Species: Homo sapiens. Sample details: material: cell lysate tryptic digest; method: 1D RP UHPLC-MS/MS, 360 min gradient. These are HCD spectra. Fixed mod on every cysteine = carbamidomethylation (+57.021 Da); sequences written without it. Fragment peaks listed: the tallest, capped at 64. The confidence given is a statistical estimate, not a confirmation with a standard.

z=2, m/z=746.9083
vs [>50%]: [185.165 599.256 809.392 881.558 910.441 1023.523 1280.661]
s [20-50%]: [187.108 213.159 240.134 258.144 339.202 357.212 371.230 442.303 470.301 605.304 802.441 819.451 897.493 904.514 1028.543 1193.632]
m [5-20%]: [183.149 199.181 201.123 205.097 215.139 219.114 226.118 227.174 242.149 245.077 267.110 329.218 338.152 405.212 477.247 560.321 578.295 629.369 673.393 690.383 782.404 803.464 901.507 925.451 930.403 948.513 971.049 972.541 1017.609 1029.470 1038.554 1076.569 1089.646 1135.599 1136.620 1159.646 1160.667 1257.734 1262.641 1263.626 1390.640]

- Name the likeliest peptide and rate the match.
  IVSGIITPIHEQW (confidence 0.99)

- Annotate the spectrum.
  205.097 is y1, 599.256 is y4, 809.392 is y6, 910.441 is y7, 1023.523 is y8, 1136.620 is y9, 1193.632 is y10, 1280.661 is y11, 213.159 is b2, 357.212 is b4, 470.301 is b5, 1160.667 is b11, 1262.641 is y11-H2O, 1263.626 is y11-NH3, 339.202 is b4-H2O, 185.165 is a2, 329.218 is a4, 442.303 is a5, 187.108 is int VS, 199.181 is int II-CO, 215.139 is int IT, 227.174 is int II, 240.134 is int SGI-H2O, 258.144 is int SGI, 267.110 is int HE, 371.230 is int SGII, 477.247 is int PIHE, 605.304 is int PIHEQ

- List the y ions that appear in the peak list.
  y1, y4, y6, y7, y8, y9, y10 and y11.

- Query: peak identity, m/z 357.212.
  Assignment for m/z 357.212: b4, i.e. the first 4 residues (IVSG), charge 1+.